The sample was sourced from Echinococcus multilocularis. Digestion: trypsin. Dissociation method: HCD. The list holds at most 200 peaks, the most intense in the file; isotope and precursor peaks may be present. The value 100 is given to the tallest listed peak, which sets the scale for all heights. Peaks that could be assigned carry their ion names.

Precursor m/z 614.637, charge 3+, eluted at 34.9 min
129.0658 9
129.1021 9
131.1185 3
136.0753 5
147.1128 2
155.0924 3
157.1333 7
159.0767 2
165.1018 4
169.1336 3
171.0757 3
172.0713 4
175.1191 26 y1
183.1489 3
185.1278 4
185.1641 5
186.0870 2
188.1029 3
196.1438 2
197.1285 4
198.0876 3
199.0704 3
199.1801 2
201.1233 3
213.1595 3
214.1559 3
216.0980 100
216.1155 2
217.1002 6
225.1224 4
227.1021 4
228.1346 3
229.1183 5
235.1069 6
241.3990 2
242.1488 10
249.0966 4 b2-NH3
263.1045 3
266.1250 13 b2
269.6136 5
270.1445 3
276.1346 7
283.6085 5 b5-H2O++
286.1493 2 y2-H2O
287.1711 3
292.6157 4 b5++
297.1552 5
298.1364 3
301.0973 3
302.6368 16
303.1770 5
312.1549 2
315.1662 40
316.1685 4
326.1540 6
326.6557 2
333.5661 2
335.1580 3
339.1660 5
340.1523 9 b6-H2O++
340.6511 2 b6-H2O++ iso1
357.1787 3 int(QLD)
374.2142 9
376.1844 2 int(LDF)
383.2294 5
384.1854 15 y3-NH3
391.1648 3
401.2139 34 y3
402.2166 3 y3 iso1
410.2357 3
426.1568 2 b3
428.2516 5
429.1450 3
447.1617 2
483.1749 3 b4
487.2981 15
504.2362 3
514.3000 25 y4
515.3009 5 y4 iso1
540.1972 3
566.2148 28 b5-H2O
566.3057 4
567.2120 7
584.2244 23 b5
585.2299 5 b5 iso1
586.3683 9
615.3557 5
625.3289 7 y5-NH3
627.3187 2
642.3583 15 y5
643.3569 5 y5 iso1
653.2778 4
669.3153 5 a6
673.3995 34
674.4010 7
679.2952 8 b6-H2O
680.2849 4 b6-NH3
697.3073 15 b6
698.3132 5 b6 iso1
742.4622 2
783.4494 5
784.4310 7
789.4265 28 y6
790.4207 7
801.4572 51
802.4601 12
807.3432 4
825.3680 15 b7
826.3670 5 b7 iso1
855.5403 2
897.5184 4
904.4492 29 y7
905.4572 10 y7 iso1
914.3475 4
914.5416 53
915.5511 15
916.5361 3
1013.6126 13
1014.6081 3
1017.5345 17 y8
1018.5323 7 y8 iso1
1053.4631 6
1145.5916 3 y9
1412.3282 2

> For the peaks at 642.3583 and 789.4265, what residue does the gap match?
The spacing comes out at 147.0682. That corresponds to phenylalanine (F), residue mass 147.0684.

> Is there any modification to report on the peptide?
Yes. Mods: carbamidomethylation on C3.

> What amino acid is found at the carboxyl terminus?
R = arginine.

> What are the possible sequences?
1. HQC(+57.02)GTIQLDFQLPER (very high)

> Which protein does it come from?
threonine--tRNA ligase (EmuJ_000375800, A0A068Y0I8), residues 545 to 559.

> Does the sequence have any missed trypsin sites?
None were missed.

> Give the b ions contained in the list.
b2, b3, b4, b5, b6 and b7.

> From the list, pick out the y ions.
y1, y3, y4, y5, y6, y7, y8 and y9.